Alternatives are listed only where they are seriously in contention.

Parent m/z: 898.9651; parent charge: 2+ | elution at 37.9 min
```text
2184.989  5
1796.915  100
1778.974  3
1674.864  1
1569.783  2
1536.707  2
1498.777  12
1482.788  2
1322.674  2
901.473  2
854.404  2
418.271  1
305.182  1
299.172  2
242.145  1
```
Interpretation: NIAPGLVYDGSGNVIGTK + a sodium ion in place of a proton (+21.982 Da) (site open), probability 40%
Neutral mass: 1795.916 Da
Annotation:
m/z 305.182: y3
m/z 418.271: y4
m/z 1498.777: y15
m/z 1569.783: y16
m/z 299.172: b3
m/z 1796.915: precursor

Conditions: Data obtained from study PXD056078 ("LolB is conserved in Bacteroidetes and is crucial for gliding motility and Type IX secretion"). Biological source: Flavobacterium johnsoniae. Enzyme used for proteolysis: trypsin. Spectrometer: timsTOF Pro.